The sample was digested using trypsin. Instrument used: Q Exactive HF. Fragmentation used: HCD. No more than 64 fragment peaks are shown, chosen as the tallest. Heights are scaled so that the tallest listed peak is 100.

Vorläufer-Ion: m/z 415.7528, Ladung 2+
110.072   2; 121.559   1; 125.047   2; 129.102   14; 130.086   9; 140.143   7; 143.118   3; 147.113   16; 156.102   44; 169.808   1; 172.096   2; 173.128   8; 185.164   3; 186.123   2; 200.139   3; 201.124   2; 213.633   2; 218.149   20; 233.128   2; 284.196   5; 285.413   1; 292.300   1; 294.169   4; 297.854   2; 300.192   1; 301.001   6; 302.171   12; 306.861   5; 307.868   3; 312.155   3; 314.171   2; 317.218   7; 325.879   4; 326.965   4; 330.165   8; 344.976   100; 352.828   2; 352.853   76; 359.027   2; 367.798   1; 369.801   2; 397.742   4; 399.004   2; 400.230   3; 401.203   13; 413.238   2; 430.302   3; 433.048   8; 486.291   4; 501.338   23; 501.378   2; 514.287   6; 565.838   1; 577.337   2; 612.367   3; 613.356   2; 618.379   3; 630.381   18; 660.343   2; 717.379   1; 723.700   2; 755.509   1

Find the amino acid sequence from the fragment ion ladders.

The precursor at m/z 415.7528 with charge 2+ has a neutral mass of 829.491 Da.

Stepping through the y ions from the C-terminus, beginning from water plus a proton (19.018):
y1 147.113: +128.095 = K
y2 218.149: +71.036 = A
y3 317.218: +99.069 = V
y4 430.302: +113.084 = L/I
y5 501.338: +71.036 = A
y6 630.381: +129.043 = E
From the final y ion to the full peptide (MH+): 200.12 = a gap, perhaps L/I + S, or T + V

With a proton (1.007) as the starting point, the b ladder from the N-terminus reads:
b(n) 330.165: +329.158 = an unread stretch
b(n) 401.203: +71.038 = A
b(n) 514.287: +113.084 = L/I
b(n) 613.356: +99.069 = V
Final b -> MH+ less water: 199.13 = a gap, perhaps A + K

So far the sequence reads [200.12 Da]EALVAK, with masses in place of the unread parts. L is written for L/I.

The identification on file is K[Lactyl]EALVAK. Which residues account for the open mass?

200.12 = K[Lactyl] (calculated 200.116)
Its calculated mass is 829.491 Da, and the precursor gives 829.491.

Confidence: 90%
Annotation: y1-H2O (129.10); y1-NH3 (130.09); y1 (147.11); a1 (173.13); y2-H2O (200.14); y2-NH3 (201.12); y2 (218.15); internal-ALV (284.20); y3-NH3 (300.19); a2 (302.17); b2-H2O (312.16); internal-EAL (314.17); y3 (317.22); b2 (330.17); b3 (401.20); internal-EALV (413.24); y4 (430.30); a4 (486.29); y5 (501.34); b4 (514.29); y6-H2O (612.37); b5 (613.36); y6 (630.38)